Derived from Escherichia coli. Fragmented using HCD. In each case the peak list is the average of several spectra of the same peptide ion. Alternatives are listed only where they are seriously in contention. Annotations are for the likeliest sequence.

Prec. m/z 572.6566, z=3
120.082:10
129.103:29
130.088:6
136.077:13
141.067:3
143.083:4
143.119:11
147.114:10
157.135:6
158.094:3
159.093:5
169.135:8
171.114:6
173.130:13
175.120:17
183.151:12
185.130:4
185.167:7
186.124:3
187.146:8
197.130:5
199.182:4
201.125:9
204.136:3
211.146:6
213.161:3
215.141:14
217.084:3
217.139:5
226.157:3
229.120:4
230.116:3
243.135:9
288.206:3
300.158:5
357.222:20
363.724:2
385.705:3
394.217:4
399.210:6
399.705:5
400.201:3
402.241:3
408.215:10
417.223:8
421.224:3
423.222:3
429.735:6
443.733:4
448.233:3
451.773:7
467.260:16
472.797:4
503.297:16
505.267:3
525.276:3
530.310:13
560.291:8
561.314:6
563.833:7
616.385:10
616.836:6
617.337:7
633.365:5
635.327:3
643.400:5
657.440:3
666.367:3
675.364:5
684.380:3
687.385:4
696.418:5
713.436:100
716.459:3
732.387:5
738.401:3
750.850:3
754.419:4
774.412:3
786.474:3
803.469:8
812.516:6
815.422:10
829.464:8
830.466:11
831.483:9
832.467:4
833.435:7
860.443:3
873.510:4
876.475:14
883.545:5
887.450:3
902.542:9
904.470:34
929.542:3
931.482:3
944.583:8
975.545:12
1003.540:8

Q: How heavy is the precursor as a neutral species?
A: Neutral mass = 3 × (m/z − 1.00728) = 1714.948 Da.

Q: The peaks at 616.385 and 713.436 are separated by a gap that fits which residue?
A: The separation is 97.051, consistent with proline (P) at residue mass 97.053.

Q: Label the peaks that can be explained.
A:
- 175.12: y1+ +R
- 288.21: y2+ +L
- 503.30: y4+ +SQ
- 616.39: y5+ +L
- 713.44: y6+ +P
- 357.22: y6++
- 883.55: y8+ +AV
- 448.23: b4+
- 561.31: b5+ +I
- 675.36: b6+ +N
- 732.39: b7+ +G
- 833.44: b8+ +T
- 417.22: b8++
- 904.47: b9+ +A
- 1003.54: b10+ +V
- 158.09: y1-NH3+
- 815.42: b8-H2O+
- 408.22: b8-H2O++
- 887.45: b9-NH3+
- 443.73: b9-H2O++
- 876.48: a9+
- 975.55: a10+
- 230.12: GTA internal
- 120.08: imm. F

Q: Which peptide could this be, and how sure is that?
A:
* SRGFINGTAVPLSQLR: 99%

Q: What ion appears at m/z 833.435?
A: The signal at m/z 833.435 corresponds to b8+, namely the first 8 residues (SRGFINGT), charge 1+.

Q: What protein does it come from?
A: DNA repair protein RecN (recN, P05824), residues 103 to 118.